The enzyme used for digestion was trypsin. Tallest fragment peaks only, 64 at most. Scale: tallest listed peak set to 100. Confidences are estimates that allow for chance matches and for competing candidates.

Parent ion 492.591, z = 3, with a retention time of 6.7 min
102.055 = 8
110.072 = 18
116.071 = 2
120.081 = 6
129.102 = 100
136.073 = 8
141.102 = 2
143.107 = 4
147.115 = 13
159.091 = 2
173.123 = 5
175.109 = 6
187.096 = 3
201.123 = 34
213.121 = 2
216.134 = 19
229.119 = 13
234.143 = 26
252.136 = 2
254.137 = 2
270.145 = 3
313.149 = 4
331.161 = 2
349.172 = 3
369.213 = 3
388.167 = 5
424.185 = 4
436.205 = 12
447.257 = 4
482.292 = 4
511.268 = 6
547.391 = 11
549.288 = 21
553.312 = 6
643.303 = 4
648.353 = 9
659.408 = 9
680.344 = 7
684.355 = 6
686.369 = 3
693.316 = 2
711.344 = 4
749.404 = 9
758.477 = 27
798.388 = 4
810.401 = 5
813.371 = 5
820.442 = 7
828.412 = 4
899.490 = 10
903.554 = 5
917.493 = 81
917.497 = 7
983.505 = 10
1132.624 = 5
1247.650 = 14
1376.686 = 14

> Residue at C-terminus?
Lysine, written K.

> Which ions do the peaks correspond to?
y1-H2O at 129.102, y9 at 917.493, a2 at 201.123, y2 at 234.143, y5 at 549.288, y2-H2O at 216.134, y13 at 1376.686, y12 at 1247.650, b2 at 229.119, y1 at 147.115, y4 at 436.205, y9-H2O at 899.490, y7 at 749.404, y6 at 648.353, E immonium at 102.055, y13-NH3++ at 680.344, y8 at 820.442, b8-H2O at 810.401, y11 at 1132.624, b8 at 828.412, y3 at 349.172, PATV internal at 369.213, PAT internal at 270.145, y3-H2O at 331.161, PAT-H2O internal at 252.136

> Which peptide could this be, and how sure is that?
  VEDSKPATVLSDSK [99%]